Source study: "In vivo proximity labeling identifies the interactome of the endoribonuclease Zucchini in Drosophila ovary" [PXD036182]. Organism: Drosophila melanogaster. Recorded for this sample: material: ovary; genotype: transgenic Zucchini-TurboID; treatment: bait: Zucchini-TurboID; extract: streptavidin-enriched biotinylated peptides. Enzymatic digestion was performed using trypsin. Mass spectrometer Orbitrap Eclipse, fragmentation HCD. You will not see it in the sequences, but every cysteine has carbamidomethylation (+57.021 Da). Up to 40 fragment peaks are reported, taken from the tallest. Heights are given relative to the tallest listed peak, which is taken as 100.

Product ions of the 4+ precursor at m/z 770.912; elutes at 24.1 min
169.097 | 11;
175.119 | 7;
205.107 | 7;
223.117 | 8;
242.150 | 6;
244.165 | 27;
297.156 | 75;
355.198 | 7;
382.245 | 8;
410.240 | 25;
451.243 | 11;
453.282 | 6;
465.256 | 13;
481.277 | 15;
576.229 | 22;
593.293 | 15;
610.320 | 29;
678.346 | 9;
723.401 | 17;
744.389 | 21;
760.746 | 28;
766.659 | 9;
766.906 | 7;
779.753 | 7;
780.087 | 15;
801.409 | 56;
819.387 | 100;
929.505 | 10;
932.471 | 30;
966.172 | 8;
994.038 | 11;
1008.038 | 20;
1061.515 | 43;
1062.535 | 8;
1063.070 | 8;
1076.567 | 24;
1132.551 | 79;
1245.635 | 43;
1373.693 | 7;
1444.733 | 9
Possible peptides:
1. IATSCRSLGLNVELRVSSAHKGPEETLR (confidence 0.60)
2. none of these (confidence 0.40)
Neutral mass: 3079.619 Da
Annotation:
175.12 → y_1
355.20 → b_4-H2O
465.26 → y_8²⁺
744.39 → y_6
760.75 → b_21³⁺
766.66 → parent-NH3⁴⁺
766.91 → parent-NH3⁴⁺ M+1
779.75 → b_22³⁺
780.09 → b_22³⁺ M+1
801.41 → y_7
929.51 → y_8
966.17 → y_26³⁺
1008.04 → b_19²⁺
1076.57 → b_20²⁺